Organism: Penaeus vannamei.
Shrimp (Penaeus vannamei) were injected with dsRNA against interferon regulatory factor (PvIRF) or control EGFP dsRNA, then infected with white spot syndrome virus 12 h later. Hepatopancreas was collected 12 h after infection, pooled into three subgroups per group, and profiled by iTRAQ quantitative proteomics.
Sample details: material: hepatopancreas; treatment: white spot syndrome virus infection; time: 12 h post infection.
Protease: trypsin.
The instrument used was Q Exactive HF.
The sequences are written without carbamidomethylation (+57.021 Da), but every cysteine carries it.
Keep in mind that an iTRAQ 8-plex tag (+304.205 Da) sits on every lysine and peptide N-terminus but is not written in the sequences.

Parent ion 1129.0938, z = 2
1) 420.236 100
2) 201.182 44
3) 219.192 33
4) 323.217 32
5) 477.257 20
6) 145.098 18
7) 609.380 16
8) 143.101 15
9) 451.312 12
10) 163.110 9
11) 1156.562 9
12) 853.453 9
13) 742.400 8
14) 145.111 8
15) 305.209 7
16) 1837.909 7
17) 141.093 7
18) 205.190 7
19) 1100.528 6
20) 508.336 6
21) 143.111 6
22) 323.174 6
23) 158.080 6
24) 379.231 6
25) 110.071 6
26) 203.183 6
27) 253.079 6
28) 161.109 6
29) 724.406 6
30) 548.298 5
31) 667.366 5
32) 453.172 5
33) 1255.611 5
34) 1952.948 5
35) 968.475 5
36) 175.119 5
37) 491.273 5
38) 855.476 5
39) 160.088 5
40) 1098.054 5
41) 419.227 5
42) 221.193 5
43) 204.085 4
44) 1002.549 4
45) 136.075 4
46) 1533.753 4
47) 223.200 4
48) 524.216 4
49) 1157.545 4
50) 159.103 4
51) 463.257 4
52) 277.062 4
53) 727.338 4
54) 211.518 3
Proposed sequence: N(+0.98)GPPALFVSTDEDTGK
How sure: 0.99
Mods: deamidation on N1
Molecular formula: C85[13C]14H157N23[15N]2O34
Monoisotopic mass: 2256.1735 Da
Precursor error: -0.2 ppm
Protein: Alanine--tRNA ligase (C7M84_024675, A0A3R7PZK5)
Location: 910-925
Organism: Penaeus vannamei
Residues whose order the peaks leave open: P3-A5, S9-T10
Peak annotations: intact tag 305.209 | internal-PPAL 379.231 | b1 420.236 | y1 451.312 | b2 477.257 | y2 508.336 | y3 609.380 | y4 724.406 | b5 742.400 | y5 853.453 | b6 855.476 | y6 968.475 | b7 1002.549 | y8 1156.562 | y9 1255.611 | b12 1533.753 | y15 1837.909